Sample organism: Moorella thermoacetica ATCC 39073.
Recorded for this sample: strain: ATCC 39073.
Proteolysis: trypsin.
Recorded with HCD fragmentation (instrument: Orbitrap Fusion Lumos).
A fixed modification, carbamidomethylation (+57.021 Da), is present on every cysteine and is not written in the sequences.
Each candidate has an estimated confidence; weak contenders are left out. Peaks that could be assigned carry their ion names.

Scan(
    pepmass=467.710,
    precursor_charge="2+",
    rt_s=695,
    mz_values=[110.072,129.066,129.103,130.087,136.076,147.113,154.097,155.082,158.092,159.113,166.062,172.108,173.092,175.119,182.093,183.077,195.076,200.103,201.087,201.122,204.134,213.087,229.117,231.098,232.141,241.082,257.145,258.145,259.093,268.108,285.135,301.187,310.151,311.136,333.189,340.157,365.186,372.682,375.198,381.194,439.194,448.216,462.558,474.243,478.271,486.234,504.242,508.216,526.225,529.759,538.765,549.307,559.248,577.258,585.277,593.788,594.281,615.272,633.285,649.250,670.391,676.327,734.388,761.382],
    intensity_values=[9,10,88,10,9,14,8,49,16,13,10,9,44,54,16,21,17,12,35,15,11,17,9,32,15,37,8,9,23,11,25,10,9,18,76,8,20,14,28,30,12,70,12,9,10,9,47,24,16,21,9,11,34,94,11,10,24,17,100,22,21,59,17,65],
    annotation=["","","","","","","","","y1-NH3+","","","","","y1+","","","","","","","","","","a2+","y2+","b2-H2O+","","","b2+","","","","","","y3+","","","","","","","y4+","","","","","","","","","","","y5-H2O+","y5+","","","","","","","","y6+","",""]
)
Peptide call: EEVEDTGR [almost certain]
Bonds covered: 6 of 7
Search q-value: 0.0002
Precursor neutral mass: 933.405 Da
Order not shown by the fragments: none
Probable co-eluting peptide: AEANAIM(+15.99)AK/2 at m/z 467.74, with y1+ 147.113, b2+ 201.087, y3+ 365.186, y4+ 478.271, y5+ 549.307, y7+ 734.388